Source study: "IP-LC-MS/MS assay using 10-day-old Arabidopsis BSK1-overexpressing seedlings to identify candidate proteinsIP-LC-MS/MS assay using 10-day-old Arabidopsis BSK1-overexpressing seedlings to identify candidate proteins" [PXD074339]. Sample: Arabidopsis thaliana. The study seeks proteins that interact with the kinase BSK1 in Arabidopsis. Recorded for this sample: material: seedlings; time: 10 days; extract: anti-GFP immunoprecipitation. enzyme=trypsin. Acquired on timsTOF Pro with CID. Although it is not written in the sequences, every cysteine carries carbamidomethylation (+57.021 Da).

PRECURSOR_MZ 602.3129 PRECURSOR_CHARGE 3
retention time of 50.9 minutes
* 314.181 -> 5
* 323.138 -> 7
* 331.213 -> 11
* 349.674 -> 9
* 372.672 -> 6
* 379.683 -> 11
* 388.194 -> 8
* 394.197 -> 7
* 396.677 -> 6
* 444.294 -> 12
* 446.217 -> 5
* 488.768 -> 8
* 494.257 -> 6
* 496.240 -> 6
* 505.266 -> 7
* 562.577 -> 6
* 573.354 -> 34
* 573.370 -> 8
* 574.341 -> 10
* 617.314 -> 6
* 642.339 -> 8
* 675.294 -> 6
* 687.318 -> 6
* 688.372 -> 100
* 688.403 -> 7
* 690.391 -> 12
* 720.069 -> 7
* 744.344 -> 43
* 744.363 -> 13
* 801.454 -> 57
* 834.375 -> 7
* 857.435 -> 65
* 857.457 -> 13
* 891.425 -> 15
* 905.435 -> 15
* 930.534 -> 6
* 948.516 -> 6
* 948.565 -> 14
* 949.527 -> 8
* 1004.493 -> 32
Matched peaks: 331.213 -> y3 +GVR; 444.294 -> y4 +L; 688.372 -> y6 +DE; 801.454 -> y7 +I; 948.516 -> y8 +F; 687.318 -> b6; 744.344 -> b7 +G; 372.672 -> b7++; 857.435 -> b8 +I; 1004.493 -> b9 +F; 314.181 -> y3-NH3
Best candidate: PKCSDVGIFIDELGVR
Confidence: high, 90%
Not ruled out: none close
Mods: only the fixed ones
Calculated mass: 1803.9189 Da
Precursor error: -1.1 ppm
Share of listed intensity explained: 56%
Backbone bonds with an ion: 7 of 15
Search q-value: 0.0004
Precursor neutral mass: 1803.917 Da
Termini: one end was not made by the enzyme
Order not fixed by the main ion series: P1-V6, D11-E12, G14-R16